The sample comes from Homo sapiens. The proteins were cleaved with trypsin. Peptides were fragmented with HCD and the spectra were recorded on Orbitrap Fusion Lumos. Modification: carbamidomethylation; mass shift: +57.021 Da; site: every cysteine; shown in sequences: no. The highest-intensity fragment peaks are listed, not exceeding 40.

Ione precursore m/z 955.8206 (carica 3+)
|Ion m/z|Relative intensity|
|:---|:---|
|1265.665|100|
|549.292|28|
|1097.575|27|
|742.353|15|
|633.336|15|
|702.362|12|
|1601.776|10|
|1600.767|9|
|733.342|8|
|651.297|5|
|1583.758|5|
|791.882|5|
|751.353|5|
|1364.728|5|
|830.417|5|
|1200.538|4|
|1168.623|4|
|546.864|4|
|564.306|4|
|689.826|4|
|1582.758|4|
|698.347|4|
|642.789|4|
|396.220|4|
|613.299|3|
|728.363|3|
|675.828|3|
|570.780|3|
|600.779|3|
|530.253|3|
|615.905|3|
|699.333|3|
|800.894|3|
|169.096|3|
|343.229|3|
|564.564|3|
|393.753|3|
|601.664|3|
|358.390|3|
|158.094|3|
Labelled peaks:
* 702.36 = y6
* 830.42 = y7 +Q
* 1097.58 = y10 +PAV
* 549.29 = y10^2+
* 1168.62 = y11 +A
* 1265.67 = y12 +P
* 633.34 = y12^2+
* 1364.73 = y13 +V
* 530.25 = b5
* 698.35 = b7 +PA
* 1200.54 = b13
* 600.78 = b13^2+
* 651.30 = b14^2+ +T
* 751.35 = b16^2+ +LS
* 1600.77 = b17 +V
* 800.89 = b17^2+
* 642.79 = b14-NH3^2+
* 699.33 = b15-NH3^2+
* 742.35 = b16-H2O^2+
* 1582.76 = b17-H2O
* 1583.76 = b17-NH3
* 791.88 = b17-H2O^2+
* 169.10 = internal PA
* 396.22 = internal PAVQ
* 564.31 = internal PAPAVQ
* 1601.78 = b17 isotope
Call: QKGDTPASATAGDTLSVPAPAVQPEESLK
Confidence in the match: fairly high, 90%
Calculated monoisotopic mass: 2864.4403 Da
Error: -0.1 ppm
Matched intensity: 85%
Cleavages seen: 10 of 28
Species: Homo sapiens
Precursor neutral mass: 2864.440 Da
Residues the ladder does not order: Q1-T5, P6-A7, S8-D13, L15-S16, P20-V22, P24-K29